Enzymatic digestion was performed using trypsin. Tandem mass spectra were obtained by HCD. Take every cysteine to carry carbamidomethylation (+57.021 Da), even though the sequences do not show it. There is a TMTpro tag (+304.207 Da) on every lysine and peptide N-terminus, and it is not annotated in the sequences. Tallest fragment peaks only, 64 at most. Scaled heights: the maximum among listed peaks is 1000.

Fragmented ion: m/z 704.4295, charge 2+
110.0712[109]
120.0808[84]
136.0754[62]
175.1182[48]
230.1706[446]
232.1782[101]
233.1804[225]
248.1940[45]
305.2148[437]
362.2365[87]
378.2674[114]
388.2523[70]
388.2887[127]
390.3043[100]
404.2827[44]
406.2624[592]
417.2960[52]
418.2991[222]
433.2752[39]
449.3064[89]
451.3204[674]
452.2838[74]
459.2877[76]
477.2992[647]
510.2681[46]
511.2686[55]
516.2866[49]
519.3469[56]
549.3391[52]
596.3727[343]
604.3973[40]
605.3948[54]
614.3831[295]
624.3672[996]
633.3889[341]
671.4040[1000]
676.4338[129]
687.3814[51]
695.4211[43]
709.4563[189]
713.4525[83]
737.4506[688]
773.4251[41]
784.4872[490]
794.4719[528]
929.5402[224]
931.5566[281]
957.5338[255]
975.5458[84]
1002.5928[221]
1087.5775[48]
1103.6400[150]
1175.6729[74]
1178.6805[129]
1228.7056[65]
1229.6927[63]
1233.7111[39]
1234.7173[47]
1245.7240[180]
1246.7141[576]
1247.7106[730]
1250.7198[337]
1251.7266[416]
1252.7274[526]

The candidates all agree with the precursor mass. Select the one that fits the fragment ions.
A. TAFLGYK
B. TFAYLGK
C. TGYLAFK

Candidate A.

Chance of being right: 99%
Explained peaks: 451.3204: y1 +K; 614.3831: y2 +Y; 671.4040: y3 +G; 784.4872: y4 +L; 931.5566: y5 +F; 1002.5928: y6 +A; 406.2624: b1 +T; 477.2992: b2 +A; 624.3672: b3 +F; 737.4506: b4 +L; 794.4719: b5 +G; 957.5338: b6 +Y; 459.2877: b2-H2O; 378.2674: a1; 449.3064: a2; 596.3727: a3; 709.4563: a4; 929.5402: a6; 695.4211: prec-H2O 2+; 120.0808: immonium F; 136.0754: immonium Y; 305.2148: cleaved tag